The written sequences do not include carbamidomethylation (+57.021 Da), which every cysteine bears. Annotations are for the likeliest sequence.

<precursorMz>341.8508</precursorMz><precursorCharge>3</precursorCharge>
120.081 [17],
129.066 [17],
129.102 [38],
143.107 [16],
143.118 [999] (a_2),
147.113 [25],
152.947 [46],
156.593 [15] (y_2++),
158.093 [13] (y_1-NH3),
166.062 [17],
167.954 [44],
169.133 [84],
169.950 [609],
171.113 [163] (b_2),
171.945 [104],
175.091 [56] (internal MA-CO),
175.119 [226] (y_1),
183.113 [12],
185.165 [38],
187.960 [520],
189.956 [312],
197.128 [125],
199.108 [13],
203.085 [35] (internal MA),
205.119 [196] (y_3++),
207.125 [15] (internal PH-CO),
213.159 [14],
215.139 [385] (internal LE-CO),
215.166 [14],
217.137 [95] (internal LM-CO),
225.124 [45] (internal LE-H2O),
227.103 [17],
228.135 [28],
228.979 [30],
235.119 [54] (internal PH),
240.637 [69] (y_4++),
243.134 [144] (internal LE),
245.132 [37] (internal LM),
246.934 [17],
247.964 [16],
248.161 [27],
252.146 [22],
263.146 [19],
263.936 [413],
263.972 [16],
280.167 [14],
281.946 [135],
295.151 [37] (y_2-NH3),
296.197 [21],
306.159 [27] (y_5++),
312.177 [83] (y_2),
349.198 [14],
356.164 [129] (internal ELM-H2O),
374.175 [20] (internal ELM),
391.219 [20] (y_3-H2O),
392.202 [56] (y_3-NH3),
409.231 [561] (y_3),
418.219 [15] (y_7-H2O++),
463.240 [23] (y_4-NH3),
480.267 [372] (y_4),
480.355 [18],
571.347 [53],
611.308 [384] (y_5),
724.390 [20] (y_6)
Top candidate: GLELMAPHR - 99%
Molecular formula: C44H74N14O12S
Calculated mass: 1022.5331 Da

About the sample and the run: Conditions of this sample: organism: Metallosphaera javensis; material: whole cells; treatment: none (host monoculture). Protease used: trypsin. Instrument used: Orbitrap Exploris 480. Fragmentation used: HCD.